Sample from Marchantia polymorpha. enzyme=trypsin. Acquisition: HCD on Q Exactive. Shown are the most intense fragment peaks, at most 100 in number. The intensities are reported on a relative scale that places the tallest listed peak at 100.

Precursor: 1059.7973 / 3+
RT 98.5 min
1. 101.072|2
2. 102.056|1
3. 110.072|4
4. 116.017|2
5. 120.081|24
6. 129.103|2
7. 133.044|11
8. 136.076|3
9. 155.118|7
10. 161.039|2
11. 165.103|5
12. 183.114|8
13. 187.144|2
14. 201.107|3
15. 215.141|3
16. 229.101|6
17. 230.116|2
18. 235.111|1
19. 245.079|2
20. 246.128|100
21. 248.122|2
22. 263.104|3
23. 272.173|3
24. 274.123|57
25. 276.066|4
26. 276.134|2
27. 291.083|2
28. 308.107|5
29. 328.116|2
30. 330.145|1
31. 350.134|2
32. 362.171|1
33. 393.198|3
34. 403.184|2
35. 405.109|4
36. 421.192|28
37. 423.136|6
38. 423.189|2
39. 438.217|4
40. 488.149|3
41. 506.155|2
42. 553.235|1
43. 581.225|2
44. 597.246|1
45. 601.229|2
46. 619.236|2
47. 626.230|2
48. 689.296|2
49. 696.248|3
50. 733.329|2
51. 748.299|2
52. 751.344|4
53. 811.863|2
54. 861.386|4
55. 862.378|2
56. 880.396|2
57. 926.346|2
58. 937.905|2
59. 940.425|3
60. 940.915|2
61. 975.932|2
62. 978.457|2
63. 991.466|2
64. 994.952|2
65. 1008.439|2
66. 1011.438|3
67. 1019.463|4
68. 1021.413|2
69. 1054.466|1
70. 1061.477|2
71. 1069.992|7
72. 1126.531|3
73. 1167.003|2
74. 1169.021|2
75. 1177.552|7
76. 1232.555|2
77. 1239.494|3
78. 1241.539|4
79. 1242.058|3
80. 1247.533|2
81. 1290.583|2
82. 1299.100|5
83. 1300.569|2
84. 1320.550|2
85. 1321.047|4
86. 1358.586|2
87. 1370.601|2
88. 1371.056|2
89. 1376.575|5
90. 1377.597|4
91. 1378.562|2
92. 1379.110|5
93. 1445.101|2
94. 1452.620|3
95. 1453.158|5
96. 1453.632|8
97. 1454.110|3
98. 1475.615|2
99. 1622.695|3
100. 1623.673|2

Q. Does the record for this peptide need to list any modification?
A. Yes, this peptide carries carbamidomethylation on C1, carbamidomethylation on C4 and carbamidomethylation on C18.

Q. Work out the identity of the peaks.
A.
751.34,y(6)
1008.44,y(8)
1239.49,y(10)
1376.58,y(11)
1475.62,y(12)
1622.70,y(13)
811.86,y(13)²⁺
861.39,y(14)²⁺
940.43,y(16)²⁺
975.93,y(17)²⁺
1019.46,y(18)²⁺
1069.99,y(19)²⁺
1126.53,y(20)²⁺
1299.10,y(23)²⁺
1379.11,y(24)²⁺
1452.62,y(25)²⁺
274.12,b(2)
421.19,b(3)
581.23,b(4)
696.25,b(5)
926.35,b(7)
362.17,y(3)-H2O
733.33,y(6)-H2O
862.38,y(7)-NH3
1061.48,y(9)-H2O
1232.56,y(22)-H2O²⁺
1290.58,y(23)-NH3²⁺
1370.60,y(24)-NH3²⁺
403.18,b(3)-H2O
1021.41,b(8)-H2O
133.04,a(1)
246.13,a(2)
393.20,a(3)
187.14,int. TL-CO
215.14,int. TL
230.12,int. SAA
245.08,int. DE
263.10,int. FD
276.07,int. C[+57.0215]D
308.11,int. FC[+57.0215]
350.13,int. SFD
405.11,int. C[+57.0215]DE
423.14,int. FC[+57.0215]D
506.16,int. C[+57.0215]DET
101.07,Imm-Q
102.06,Imm-E
110.07,Imm-H
120.08,Imm-F

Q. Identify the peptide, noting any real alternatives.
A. C[+57.0215]LFC[+57.0215]DETLTSAASVFVHC[+57.0215]AEQHSFDFV - very strong

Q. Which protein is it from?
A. Protein arginine N-methyltransferase domain-containing protein (Mp_5g14740, A0AAF6BIF2), residues 45 to 71; number of other genes with the same peptide: 1.